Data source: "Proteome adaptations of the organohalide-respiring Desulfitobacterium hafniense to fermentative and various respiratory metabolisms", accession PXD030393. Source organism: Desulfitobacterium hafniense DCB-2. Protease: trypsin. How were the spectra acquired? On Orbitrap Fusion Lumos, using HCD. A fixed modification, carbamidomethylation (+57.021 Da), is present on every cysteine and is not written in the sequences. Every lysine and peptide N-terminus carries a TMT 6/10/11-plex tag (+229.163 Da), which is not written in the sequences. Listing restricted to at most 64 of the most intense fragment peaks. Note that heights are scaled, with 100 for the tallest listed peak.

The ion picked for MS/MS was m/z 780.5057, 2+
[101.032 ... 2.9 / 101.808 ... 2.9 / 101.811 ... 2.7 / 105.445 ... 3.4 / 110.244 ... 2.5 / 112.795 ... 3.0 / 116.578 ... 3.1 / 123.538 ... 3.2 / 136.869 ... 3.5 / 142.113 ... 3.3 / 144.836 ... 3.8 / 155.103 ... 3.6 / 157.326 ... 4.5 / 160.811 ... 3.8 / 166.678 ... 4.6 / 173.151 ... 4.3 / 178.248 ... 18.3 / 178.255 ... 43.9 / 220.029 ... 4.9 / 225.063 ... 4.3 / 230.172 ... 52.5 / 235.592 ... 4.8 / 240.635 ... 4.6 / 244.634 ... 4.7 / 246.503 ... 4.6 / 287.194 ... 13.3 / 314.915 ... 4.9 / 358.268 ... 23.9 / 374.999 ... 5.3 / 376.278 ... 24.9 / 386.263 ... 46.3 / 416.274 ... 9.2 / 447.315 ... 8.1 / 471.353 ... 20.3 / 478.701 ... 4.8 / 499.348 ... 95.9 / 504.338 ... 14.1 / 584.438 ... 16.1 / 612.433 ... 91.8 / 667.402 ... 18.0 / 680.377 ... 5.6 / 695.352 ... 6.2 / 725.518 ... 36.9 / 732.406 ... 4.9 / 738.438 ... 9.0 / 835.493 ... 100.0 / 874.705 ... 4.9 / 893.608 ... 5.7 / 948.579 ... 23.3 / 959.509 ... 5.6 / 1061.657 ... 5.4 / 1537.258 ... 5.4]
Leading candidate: GVLIIPAYGAK (99%)
Modifications: only the fixed ones; Calculated monoisotopic mass: 1558.9852 Da; Matched intensity: 75%; Cleavages seen: 10 of 10; Taxon: Desulfitobacterium hafniense; Precursor neutral mass: 1558.997 Da
What each peak is: y6 = 835.493; b3 = 499.348; b4 = 612.433; whole tag = 230.172; b2 = 386.263; b5 = 725.518; y1 = 376.278; a2 = 358.268; y7 = 948.579; a3 = 471.353; y4 = 667.402; a4 = 584.438; y3 = 504.338; b1 = 287.194; y5 = 738.438; y2 = 447.315; b7 = 893.608; y8 = 1061.657